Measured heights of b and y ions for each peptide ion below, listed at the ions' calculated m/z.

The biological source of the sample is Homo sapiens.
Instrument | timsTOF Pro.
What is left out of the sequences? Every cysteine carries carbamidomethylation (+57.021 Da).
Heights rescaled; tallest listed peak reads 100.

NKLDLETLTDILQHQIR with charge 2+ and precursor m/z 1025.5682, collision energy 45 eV
{553.32, 61} <y4>
{681.38, 25} <y5>
{713.38, 100} <b6>
{794.46, 84} <y6>
{814.43, 33} <b7>
{907.55, 42} <y7>
{927.51, 36} <b8>
{1028.56, 70} <b9>
{1123.62, 16} <y9>
{1143.59, 68} <b10>
{1236.71, 60} <y10>
{1256.67, 23} <b11>

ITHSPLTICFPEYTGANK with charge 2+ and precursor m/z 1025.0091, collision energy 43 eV
{439.23, 44} <b4>
{490.26, 68} <y5>
{750.41, 45} <b7>
{1026.49, 100} <y9>
{1299.60, 42} <y11>
{1610.79, 37} <y14>

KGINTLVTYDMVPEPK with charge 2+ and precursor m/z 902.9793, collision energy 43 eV
{244.17, 50} <y2>
{373.21, 100} <y3>
{470.26, 63} <y4>
{514.30, 62} <b5>
{569.33, 40} <y5>
{627.38, 25} <b6>
{700.37, 48} <y6>
{726.45, 42} <b7>
{815.40, 37} <y7>
{827.50, 29} <b8>
{990.56, 30} <b9>
{1079.51, 24} <y9>
{1105.59, 36} <b10>
{1335.70, 44} <b12>
{1506.75, 32} <y13>

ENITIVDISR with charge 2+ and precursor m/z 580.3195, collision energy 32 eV
{244.09, 18} <b2>
{262.15, 45} <y2>
{375.24, 45} <y3>
{458.22, 14} <b4>
{490.26, 76} <y4>
{571.31, 33} <b5>
{589.33, 65} <y5>
{702.41, 26} <y6>
{803.46, 100} <y7>
{916.55, 33} <y8>

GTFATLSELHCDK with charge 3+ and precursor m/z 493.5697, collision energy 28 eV
{422.17, 29} <y3>
{501.24, 52} <y8 2+>
{551.76, 51} <y9 2+>
{559.23, 59} <y4>
{587.28, 42} <y10 2+>
{666.80, 47} <b12 2+>
{672.31, 36} <y5>
{801.36, 27} <y6>
{888.39, 100} <y7>
{1001.47, 22} <y8>
{1102.52, 25} <y9>

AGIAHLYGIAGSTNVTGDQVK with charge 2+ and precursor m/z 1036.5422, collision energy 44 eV
{450.25, 47} <b5>
{546.29, 51} <y5>
{563.33, 70} <b6>
{647.34, 100} <y6>
{726.39, 35} <b7>
{746.40, 17} <y7>
{783.41, 49} <b8>
{860.45, 4} <y8>
{896.50, 29} <b9>
{961.49, 24} <y9>
{967.54, 40} <b10>
{1105.55, 23} <y11>
{1176.59, 39} <y12>
{1326.68, 37} <b14>
{1346.69, 39} <y14>
{1425.75, 14} <b15>
{1509.75, 4} <y15>

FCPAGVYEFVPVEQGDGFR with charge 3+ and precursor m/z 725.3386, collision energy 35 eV
{308.11, 30} <b2>
{322.19, 31} <y2>
{502.74, 58} <y9 2+>
{533.22, 43} <b5>
{551.26, 26} <y5>
{632.29, 57} <b6>
{679.32, 74} <y6>
{690.33, 37} <y12 2+>
{808.36, 47} <y7>
{907.43, 20} <y8>
{924.39, 22} <b8>
{1004.48, 100} <y9>
{1071.46, 34} <b9>
{1103.55, 33} <y10>
{1542.72, 22} <y13>